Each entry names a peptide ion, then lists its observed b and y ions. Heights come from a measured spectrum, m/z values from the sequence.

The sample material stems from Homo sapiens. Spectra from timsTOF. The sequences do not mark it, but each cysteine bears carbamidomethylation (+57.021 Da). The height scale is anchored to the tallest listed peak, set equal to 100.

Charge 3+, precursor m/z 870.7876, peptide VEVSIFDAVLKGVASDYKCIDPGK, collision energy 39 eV
415.219 61 b(4)
416.214 79 y(4)
528.303 93 b(5)
529.298 39 y(5)
1041.532 64 b(19)(2+)
1042.030 100 y(19)(2+)
1098.572 33 y(20)(2+)
1191.622 36 y(22)(2+)
1204.114 55 b(22)(2+)
1232.625 34 b(23)(2+)
1352.651 36 y(12)

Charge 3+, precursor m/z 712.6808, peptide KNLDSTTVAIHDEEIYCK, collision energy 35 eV
243.145 46 b(2)
307.143 57 y(2)
465.748 68 b(9)(2+)
470.207 33 y(3)
471.256 47 b(4)
547.235 58 y(8)(2+)
558.288 36 b(5)
583.291 33 y(4)
590.820 44 b(11)(2+)
639.295 48 y(10)(2+)
648.333 100 b(12)(2+)
659.336 29 b(6)
688.829 26 y(11)(2+)
712.333 26 y(5)
712.854 47 b(13)(2+)
739.353 79 y(12)(2+)
760.384 45 b(7)
777.376 42 b(14)(2+)
789.877 36 y(13)(2+)
833.393 60 y(14)(2+)
833.918 58 b(15)(2+)
841.376 26 y(6)
890.907 33 y(15)(2+)
915.449 32 b(16)(2+)
930.489 22 b(9)
947.449 32 y(16)(2+)
956.403 53 y(7)
1004.470 56 y(17)(2+)
1043.573 5 b(10)
1093.462 27 y(8)
1206.546 30 y(9)
1277.583 45 y(10)
1424.702 19 b(13)

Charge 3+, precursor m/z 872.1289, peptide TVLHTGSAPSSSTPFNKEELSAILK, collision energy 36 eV
451.266 100 b(4)
552.314 83 b(5)
572.832 66 y(10)(2+)
644.434 66 y(6)
694.893 42 y(12)(2+)
696.367 72 b(7)
767.405 61 b(8)
1032.036 47 y(20)(2+)
1082.560 37 y(21)(2+)
1144.657 52 y(10)
1207.632 49 y(23)(2+)
1226.601 19 b(13)
1291.726 50 y(11)

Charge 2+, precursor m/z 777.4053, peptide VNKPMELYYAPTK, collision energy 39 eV
248.160 32 y(2)
342.214 76 b(3)
345.213 100 y(3)
416.250 49 y(4)
570.307 32 b(5)
579.314 43 y(5)
742.377 43 y(6)
984.504 32 y(8)
1138.560 42 b(9)
1212.597 30 y(10)

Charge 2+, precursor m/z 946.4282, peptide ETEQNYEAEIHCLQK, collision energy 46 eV
360.140 65 b(3)
388.255 38 y(3)
488.199 18 b(4)
548.286 100 y(4)
602.242 32 b(5)
685.345 70 y(5)
765.305 43 b(6)
798.429 61 y(6)
894.348 75 b(7)
927.472 25 y(7)
998.509 52 y(8)
1127.551 35 y(9)
1404.658 54 y(11)

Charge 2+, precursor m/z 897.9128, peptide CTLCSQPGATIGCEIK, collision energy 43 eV
375.170 39 b(3)
389.239 19 y(3)
535.200 100 b(4)
606.292 80 y(5)
622.232 44 b(5)
719.376 31 y(6)
750.291 47 b(6)
820.423 39 y(7)
891.460 23 y(8)
948.482 34 y(9)
975.402 26 b(9)
1045.535 44 y(10)
1076.450 65 b(10)
1260.625 16 y(12)
1533.740 47 y(14)

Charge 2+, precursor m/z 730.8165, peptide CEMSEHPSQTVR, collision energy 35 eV
274.187 35 y(2)
290.081 31 b(2)
375.235 41 y(3)
421.121 46 b(3)
508.153 37 b(4)
637.196 33 b(5)
687.378 100 y(6)
774.255 46 b(6)
824.437 26 y(7)
953.480 41 y(8)
1040.512 9 y(9)
1086.398 12 b(9)
1171.552 15 y(10)
1286.514 31 b(11)

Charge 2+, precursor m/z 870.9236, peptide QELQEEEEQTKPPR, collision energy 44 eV
369.224 100 y(3)
371.193 55 b(3)
497.319 52 y(4)
598.367 39 y(5)
757.336 67 b(6)
855.468 72 y(7)
984.511 54 y(8)
1015.421 9 b(8)
1113.553 56 y(9)
1242.596 30 y(10)
1244.528 15 b(10)
1483.739 93 y(12)

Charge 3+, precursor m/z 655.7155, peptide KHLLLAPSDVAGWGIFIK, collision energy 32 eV
407.265 27 y(3)
488.285 66 b(9)(2+)
492.329 92 b(4)
537.819 100 b(10)(2+)
577.371 33 y(5)
605.413 38 b(5)
645.348 41 y(12)(2+)
676.450 27 b(6)
723.399 38 b(14)(2+)
763.450 35 y(6)
820.472 31 y(7)
891.509 53 y(8)
975.562 27 b(9)
990.577 37 y(9)
1105.604 39 y(10)
1192.636 15 y(11)

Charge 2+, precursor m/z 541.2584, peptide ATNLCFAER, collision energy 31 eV
287.135 34 b(3)
304.162 19 y(2)
375.199 26 y(3)
400.219 17 b(4)
522.267 65 y(4)
560.250 12 b(5)
682.298 100 y(5)
778.355 17 b(7)
795.382 12 y(6)
909.425 31 y(7)
1010.472 12 y(8)

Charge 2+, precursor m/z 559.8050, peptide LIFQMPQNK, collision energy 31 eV
227.175 24 b(2)
261.156 22 y(2)
389.214 12 y(3)
486.267 100 y(4)
502.302 14 b(4)
617.308 38 y(5)
633.343 19 b(5)
745.366 30 y(6)
858.454 13 b(7)
892.435 55 y(7)
1005.519 12 y(8)

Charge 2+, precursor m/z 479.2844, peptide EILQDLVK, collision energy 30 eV
246.181 30 y(2)
474.292 58 y(4)
484.277 56 b(4)
602.351 100 y(5)
715.435 83 y(6)
828.519 68 y(7)